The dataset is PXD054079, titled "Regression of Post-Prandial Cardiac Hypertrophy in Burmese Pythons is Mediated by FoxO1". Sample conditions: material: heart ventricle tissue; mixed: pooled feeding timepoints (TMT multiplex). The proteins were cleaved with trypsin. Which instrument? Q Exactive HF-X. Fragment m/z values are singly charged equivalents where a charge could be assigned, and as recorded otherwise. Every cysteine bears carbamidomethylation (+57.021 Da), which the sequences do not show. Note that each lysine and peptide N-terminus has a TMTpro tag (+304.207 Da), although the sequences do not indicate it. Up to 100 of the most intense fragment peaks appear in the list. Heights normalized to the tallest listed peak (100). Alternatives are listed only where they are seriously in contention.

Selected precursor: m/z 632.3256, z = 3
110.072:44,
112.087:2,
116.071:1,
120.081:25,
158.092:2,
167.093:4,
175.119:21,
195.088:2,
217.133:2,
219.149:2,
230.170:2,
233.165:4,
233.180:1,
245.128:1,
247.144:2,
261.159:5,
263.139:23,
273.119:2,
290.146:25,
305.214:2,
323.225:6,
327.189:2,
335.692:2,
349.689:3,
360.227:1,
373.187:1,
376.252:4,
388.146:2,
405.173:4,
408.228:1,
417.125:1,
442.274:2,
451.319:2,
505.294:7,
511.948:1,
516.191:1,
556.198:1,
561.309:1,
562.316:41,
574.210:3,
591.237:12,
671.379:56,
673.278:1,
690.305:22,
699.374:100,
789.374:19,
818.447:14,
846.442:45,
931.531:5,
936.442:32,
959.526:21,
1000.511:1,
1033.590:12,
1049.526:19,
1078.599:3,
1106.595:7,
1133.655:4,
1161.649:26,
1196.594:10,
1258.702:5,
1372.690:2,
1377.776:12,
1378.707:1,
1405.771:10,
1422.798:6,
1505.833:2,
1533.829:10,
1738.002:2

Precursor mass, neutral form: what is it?
Take the m/z, subtract 1.00728, multiply what remains by 3, and you get 1893.955 Da.

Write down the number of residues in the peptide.
Number of residues: 14.

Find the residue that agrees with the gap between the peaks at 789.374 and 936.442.
Peak-to-peak difference 147.068; matches phenylalanine (F), residue mass 147.068.

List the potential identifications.
AEGHFLFVVGEDDR
Confidence in the match: secure
Could also be: none

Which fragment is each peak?
y1+ 175.119, y2+ 290.146, y3+ 405.173, y5+ 591.237, y6+ 690.305, y7+ 789.374, y8+ 936.442, y9+ 1049.526, y10+ 1196.594, b1+ 376.252, b2+ 505.294, b3+ 562.316, b4+ 699.374, b5+ 846.442, b6+ 959.526, b7+ 1106.595, y1-NH3+ 158.092, y2-NH3+ 273.119, y3-NH3+ 388.146, y5-NH3+ 574.210, y6-NH3+ 673.278, a4+ 671.379, a5+ 818.447, a6+ 931.531, a7+ 1078.599, int. GH-CO 167.093, int. GH 195.088, int. FV-CO 219.149, int. FL-CO 233.165, int. FV 247.144, int. FL 261.159, int. LFV 360.227, int. FLF 408.228, int. GEDD 417.125, immonium H 110.072, immonium R-NH3 112.087, immonium F 120.081, whole tag 305.214

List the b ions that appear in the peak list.
b1, b2, b3, b4, b5, b6 and b7.